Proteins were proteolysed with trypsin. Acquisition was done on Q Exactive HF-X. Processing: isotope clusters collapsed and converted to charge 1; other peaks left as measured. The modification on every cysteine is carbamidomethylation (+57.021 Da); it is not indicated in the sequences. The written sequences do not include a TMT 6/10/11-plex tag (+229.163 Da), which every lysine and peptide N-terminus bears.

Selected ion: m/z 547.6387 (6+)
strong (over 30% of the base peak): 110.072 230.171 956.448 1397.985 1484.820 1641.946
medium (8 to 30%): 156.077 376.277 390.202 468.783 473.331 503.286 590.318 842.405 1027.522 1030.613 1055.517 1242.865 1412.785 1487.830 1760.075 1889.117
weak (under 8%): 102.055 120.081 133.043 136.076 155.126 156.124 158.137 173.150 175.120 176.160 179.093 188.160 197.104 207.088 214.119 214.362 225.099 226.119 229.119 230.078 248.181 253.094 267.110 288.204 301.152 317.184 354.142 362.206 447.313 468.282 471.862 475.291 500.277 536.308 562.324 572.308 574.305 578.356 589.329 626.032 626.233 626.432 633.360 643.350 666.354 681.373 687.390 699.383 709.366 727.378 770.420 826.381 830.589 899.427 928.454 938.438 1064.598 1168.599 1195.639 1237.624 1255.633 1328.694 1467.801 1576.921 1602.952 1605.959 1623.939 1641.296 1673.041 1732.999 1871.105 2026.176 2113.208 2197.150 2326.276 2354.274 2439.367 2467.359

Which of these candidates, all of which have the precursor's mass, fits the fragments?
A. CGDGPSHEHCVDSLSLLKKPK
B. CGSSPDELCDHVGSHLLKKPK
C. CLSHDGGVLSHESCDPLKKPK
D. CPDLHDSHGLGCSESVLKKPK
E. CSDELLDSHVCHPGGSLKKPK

Best fit: C

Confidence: confident
Labelled peaks: 376.277: y1+ | 473.331: y2+ | 830.589: y3+ | 1397.985: y6+ | 1673.041: y8+ | 1760.075: y9+ | 1889.117: y10+ | 2026.176: y11+ | 2113.208: y12+ | 390.202: b1+ | 503.286: b2+ | 590.318: b3+ | 727.378: b4+ | 842.405: b5+ | 899.427: b6+ | 956.448: b7+ | 1055.517: b8+ | 1168.599: b9+ | 1255.633: b10+ | 1871.105: y10-H2O+ | 572.308: b3-H2O+ | 709.366: b4-H2O+ | 938.438: b7-H2O+ | 1237.624: b10-H2O+ | 362.206: a1+ | 475.291: a2+ | 562.324: a3+ | 699.383: a4+ | 928.454: a7+ | 1027.522: a8+ | 197.104: int. SH-CO | 207.088: int. SH-H2O | 214.119: int. GGV | 225.099: int. SH | 230.078: int. DGG | 253.094: int. HD | 267.110: int. HE | 354.142: int. SHE | 102.055: immonium E | 110.072: immonium H | 133.043: immonium C(cam) | 230.171: intact tag